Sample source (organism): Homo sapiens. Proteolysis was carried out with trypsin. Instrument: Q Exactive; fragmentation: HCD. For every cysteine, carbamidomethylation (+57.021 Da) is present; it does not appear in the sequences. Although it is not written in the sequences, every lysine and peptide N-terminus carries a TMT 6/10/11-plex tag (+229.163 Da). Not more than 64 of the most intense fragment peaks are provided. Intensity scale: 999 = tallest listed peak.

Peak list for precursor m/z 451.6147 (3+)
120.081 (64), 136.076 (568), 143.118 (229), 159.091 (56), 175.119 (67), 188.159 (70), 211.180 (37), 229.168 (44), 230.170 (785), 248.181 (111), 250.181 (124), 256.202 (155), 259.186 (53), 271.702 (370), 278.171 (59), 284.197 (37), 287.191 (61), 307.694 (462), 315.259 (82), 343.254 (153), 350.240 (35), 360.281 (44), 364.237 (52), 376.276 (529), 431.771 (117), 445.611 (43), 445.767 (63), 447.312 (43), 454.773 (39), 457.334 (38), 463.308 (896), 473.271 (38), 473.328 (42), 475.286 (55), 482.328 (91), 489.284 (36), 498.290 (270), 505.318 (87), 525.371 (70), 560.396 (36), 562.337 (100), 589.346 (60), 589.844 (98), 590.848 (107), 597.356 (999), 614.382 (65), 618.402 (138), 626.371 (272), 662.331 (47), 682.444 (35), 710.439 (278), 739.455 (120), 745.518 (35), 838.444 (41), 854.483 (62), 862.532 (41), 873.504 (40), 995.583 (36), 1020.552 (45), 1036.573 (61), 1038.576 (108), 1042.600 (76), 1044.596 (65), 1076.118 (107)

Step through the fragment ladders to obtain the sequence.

The precursor has m/z 451.6147 and charge 3+, which gives a neutral mass of 1351.822 Da.

We read the y series from the C-terminus, starting from water plus a proton (19.018):
y1 376.276: +357.258 = K(+229.16)
y2 463.308: +87.032 = S
y3 626.371: +163.063 = Y
y4 739.455: +113.084 = L/I
y5 854.483: +115.028 = D
What remains between the final y ion and the whole peptide (MH+)? 498.35 = maybe L/I + R, after taking off the terminal +229.16; order not shown

b ladder from the N-terminus, baseline proton = 1.007:
b1 343.254: +342.247 = L/I with the terminal +229.16
b3 614.382: +271.128 = maybe D + R; order not shown

Given the precursor mass, the b ion at 343.254 and the y ion at 854.483 break bonds that are 156.10 apart: R

So the match is LRDLYSK, and its mass works out to 1351.823 Da. The masses do not tell L from I, so that choice is not read from the ladders.

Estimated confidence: 0.99
Annotation:
597.356: b3-NH3
463.308: y2
230.170: intact tag
136.076: Y immonium
376.276: y1
307.694: b3++
710.439: b4-NH3
626.371: y3
343.254: b1
250.181: b2++
739.455: y4
482.328: b2-NH3
315.259: a1
614.382: b3
445.767: b5++
854.483: y5
364.237: b4++
445.611: precursor-H2O+++
873.504: b5-NH3
489.284: b6++